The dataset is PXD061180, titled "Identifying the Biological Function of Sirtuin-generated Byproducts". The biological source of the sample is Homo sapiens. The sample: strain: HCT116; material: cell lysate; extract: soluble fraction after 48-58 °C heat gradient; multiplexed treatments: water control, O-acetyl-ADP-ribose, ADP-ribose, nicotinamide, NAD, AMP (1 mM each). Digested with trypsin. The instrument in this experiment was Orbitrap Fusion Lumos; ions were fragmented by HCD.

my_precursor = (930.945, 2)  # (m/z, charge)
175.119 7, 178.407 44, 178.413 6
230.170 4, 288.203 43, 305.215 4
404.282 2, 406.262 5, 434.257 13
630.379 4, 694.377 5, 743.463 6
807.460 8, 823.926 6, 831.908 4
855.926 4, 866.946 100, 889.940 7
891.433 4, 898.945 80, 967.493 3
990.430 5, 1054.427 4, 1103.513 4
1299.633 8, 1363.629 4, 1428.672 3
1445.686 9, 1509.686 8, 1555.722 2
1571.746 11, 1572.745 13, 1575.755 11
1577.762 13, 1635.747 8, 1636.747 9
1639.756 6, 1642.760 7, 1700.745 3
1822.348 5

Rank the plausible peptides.
(+304.21)-EM(+15.99)LIC(+57.02)TNM(+15.99)EDLR
Probability correct: 99%

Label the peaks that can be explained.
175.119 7 [y1], 178.407 44 [unassigned], 178.413 6 [unassigned]
230.170 4 [unassigned], 288.203 43 [y2], 305.215 4 [tag ion]
404.282 2 [unassigned], 406.262 5 [a1], 434.257 13 [b1]
630.379 4 [b3-64], 694.377 5 [b3], 743.463 6 [b4-64]
807.460 8 [b4], 823.926 6 [unassigned], 831.908 4 [unassigned]
855.926 4 [unassigned], 866.946 100 [unassigned], 889.940 7 [unassigned]
891.433 4 [unassigned], 898.945 80 [prec-64^2+], 967.493 3 [b5]
990.430 5 [y8-64], 1054.427 4 [y8], 1103.513 4 [y9-64]
1299.633 8 [unassigned], 1363.629 4 [y11-64], 1428.672 3 [unassigned]
1445.686 9 [unassigned], 1509.686 8 [b10-64], 1555.722 2 [unassigned]
1571.746 11 [unassigned], 1572.745 13 [unassigned], 1575.755 11 [unassigned]
1577.762 13 [unassigned], 1635.747 8 [unassigned], 1636.747 9 [unassigned]
1639.756 6 [unassigned], 1642.760 7 [unassigned], 1700.745 3 [unassigned]
1822.348 5 [unassigned]

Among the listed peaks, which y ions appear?
y1, y2 and y8.

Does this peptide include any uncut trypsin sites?
None were missed.

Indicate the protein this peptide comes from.
Septin-10 (SEPTIN10, Q9P0V9), residues 300 to 311.